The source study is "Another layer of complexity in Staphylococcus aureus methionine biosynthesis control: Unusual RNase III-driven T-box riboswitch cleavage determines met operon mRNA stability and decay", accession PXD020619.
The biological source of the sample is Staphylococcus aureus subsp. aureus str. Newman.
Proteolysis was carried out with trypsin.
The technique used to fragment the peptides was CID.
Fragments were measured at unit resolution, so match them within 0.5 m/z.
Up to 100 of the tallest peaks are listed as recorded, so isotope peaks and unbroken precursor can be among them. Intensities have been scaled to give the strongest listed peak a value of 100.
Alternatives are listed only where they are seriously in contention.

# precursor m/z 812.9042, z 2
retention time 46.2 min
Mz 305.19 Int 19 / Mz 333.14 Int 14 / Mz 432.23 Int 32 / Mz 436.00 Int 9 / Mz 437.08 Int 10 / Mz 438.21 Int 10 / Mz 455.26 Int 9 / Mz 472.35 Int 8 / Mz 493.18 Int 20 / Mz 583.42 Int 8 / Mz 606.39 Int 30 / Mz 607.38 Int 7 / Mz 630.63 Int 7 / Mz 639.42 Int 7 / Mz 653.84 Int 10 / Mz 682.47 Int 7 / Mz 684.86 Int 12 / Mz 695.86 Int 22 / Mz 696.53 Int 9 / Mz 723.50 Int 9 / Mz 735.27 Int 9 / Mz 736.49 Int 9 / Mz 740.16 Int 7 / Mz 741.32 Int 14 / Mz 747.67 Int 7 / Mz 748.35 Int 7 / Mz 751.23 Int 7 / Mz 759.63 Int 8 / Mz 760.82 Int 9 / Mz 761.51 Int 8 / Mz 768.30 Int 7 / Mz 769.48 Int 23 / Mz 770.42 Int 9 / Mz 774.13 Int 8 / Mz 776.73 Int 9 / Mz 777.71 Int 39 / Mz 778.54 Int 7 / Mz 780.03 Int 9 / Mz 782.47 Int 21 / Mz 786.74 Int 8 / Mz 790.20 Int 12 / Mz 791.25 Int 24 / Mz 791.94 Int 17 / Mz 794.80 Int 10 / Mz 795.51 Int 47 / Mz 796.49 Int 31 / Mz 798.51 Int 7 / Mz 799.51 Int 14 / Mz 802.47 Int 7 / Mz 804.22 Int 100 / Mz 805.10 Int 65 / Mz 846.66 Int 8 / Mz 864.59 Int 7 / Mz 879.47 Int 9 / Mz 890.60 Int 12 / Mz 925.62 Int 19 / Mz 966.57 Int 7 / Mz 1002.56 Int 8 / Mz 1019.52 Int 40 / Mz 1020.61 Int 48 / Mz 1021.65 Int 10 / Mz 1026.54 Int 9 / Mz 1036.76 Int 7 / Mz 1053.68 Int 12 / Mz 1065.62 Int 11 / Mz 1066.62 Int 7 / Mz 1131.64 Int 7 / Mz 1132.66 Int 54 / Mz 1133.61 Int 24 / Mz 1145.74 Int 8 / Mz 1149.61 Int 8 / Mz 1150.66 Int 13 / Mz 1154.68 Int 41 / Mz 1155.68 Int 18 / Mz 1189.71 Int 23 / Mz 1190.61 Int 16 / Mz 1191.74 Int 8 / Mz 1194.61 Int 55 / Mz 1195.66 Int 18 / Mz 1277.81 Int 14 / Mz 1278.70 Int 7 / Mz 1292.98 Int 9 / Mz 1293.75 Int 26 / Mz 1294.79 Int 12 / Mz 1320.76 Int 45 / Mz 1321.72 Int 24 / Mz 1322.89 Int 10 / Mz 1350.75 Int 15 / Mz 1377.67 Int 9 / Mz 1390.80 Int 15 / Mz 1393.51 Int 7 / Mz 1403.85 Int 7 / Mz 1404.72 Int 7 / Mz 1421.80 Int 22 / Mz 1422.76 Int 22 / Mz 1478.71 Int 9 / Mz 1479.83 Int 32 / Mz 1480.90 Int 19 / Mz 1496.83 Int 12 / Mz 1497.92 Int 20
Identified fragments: 305.19 [y3], 606.39 [y6], 607.38 [y6 isotope], 639.42 [y11 2+], 761.51 [b6], 777.71 [y13 2+], 804.22 [prec-H2O 2+], 864.59 [y8], 890.60 [b7], 1019.52 [b8], 1020.61 [y9], 1021.65 [y9 isotope], 1131.64 [y10-H2O], 1132.66 [b9], 1133.61 [b9 isotope], 1149.61 [y10], 1189.71 [b10], 1190.61 [b10 isotope], 1277.81 [y11], 1278.70 [y11 isotope], 1320.76 [b11], 1321.72 [b11 isotope], 1390.80 [y12], 1403.85 [b12-H2O], 1404.72 [b12-NH3], 1421.80 [b12], 1422.76 [b12 isotope], 1478.71 [b13]
Top hit: AYLQEREELGMTGK (prob. 99%)
Mods: none; Calculated monoisotopic mass: 1623.7927 Da; Error: +0.7 ppm; Matched intensity: 38%; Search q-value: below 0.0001; From protein: assimilatory sulfite reductase (NADPH) (NWMN_2518, A0A0H3KFA9); Organism: Staphylococcus aureus; Neutral mass: 1623.794 Da; Order not fixed by the main ion series: none